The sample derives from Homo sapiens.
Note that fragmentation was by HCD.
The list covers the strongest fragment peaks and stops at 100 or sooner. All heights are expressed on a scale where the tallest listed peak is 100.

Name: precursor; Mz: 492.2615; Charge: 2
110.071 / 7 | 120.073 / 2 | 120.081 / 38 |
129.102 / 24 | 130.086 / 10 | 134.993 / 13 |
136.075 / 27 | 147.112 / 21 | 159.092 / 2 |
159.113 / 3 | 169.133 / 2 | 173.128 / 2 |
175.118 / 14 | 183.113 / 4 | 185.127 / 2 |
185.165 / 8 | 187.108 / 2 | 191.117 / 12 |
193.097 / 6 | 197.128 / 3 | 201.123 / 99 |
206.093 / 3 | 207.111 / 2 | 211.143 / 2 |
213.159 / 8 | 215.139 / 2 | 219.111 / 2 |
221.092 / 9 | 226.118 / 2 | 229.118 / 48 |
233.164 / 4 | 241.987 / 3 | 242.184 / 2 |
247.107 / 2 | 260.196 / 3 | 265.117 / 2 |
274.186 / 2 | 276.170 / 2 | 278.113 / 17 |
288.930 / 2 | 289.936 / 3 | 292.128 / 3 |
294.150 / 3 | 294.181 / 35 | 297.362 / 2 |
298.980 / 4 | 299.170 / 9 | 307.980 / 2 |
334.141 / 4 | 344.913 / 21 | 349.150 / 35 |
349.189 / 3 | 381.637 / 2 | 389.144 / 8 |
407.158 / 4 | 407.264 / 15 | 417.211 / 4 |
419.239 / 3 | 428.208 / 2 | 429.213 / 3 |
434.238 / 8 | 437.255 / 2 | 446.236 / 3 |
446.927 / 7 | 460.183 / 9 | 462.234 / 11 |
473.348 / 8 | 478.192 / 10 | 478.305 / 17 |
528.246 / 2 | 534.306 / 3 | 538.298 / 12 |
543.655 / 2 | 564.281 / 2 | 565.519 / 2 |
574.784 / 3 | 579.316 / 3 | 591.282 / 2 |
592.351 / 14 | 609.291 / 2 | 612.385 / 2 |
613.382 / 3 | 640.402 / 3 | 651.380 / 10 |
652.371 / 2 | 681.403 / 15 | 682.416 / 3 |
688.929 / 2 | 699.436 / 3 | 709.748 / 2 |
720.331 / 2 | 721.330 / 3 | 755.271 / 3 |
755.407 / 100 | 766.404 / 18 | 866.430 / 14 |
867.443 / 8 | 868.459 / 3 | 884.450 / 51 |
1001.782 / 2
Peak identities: 147.112 is y1, 294.181 is y2, 407.264 is y3, 478.305 is y4, 755.407 is y6, 884.450 is y7, 229.118 is b2, 129.102 is y1-H2O, 130.086 is y1-NH3, 276.170 is y2-H2O, 201.123 is a2, 185.127 is int(AL), 278.113 is int(YN), 299.170 is int(NAL), 349.150 is int(YNA), 389.144 is int(EYN-H2O), 407.158 is int(EYN), 446.236 is int(NALF), 462.234 is int(YNAL), 478.192 is int(EYNA), 120.081 is imm(F), 136.075 is imm(Y)
Peptide matches:
- VEYNALFK - very strong, 99%
Mods: none
Chemical formula: C47H70N10O13
Monoisotopic mass: 982.5124 Da
Error: -4.0 ppm
Taxon: Homo sapiens
Precursor neutral mass: 982.508 Da
Order not fixed by the main ion series: Y3-N4